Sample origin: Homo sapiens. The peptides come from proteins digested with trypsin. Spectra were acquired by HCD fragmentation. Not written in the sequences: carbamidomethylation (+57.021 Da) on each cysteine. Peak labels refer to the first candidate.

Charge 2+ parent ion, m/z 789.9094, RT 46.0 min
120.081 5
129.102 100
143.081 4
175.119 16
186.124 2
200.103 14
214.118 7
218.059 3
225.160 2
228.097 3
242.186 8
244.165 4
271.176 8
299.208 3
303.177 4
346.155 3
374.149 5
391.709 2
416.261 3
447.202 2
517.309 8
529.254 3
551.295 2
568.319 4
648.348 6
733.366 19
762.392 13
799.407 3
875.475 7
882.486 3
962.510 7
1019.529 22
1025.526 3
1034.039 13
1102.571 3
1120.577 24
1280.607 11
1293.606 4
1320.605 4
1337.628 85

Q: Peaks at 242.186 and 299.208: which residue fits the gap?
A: The interval measures 57.022 and matches glycine (G), residue mass 57.021.

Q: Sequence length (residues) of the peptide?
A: A total of 14 residues.

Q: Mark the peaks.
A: 175.12 (y1), 303.18 (y2), 416.26 (y3), 517.31 (y4), 648.35 (y5), 762.39 (y6), 875.48 (y7), 962.51 (y8), 1019.53 (y9), 1120.58 (y10), 1280.61 (y11), 1337.63 (y12), 733.37 (y13^2), 242.19 (b2), 299.21 (b3), 1102.57 (y10-H2O), 1320.61 (y12-NH3), 225.16 (b2-NH3), 799.41 (b8-H2O), 186.12 (int. KG), 218.06 (int. GC), 346.16 (int. KGC), 447.20 (int. KGCT)

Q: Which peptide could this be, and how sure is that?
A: IKGCTGSLNMTLQR
Certainty: 0.99

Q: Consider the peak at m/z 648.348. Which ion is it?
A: The peak at m/z 648.348 is y5: the last 5 residues (MTLQR), charge 1+.

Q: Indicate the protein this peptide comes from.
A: PDZ and LIM domain protein 5 (PDLIM5, Q96HC4), residues 70 to 83.

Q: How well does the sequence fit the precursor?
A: With a calculated m/z of 789.9082, the error comes to +1.6 ppm.

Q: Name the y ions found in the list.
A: y1, y2, y3, y4, y5, y6, y7, y8, y9, y10, y11, y12 and y13.